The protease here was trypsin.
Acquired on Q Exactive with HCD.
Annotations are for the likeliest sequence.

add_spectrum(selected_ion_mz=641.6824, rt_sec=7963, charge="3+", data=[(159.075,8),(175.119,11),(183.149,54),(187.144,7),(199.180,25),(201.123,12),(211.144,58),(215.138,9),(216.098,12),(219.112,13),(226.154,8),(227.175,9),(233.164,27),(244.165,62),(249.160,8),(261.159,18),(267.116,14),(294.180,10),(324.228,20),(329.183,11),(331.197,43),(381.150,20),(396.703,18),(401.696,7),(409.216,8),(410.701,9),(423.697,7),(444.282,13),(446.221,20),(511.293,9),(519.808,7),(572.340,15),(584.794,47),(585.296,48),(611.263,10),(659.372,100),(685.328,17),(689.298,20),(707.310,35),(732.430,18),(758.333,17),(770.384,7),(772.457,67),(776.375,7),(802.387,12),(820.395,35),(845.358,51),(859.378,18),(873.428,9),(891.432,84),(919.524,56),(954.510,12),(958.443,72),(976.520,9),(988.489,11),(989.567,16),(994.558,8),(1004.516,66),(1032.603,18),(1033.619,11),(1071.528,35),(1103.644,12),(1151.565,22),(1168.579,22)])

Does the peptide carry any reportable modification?
No, none to report.

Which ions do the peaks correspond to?
187.144,int TI-CO
201.123,int LS
215.138,int TI
216.098,a2
226.154,y2-H2O
233.164,int LF-CO
244.165,y2
261.159,int LF
329.183,int LSQ
331.197,y3
381.150,b3
401.696,b7-H2O++
410.701,b7++
444.282,y4
446.221,b8++
572.340,y5
659.372,y6
689.298,b6-H2O
707.310,b6
772.457,y7
802.387,b7-H2O
820.395,b7
873.428,b8-H2O
891.432,b8
919.524,y8
976.520,a9
1004.516,b9
1032.603,y9
1103.644,y10

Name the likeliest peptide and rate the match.
NEHPQTIALFLSQLSPK (0.99)

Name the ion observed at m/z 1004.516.
The ion b9 gives the peak at m/z 1004.516; it corresponds to the first 9 residues (NEHPQTIAL), charge 1+.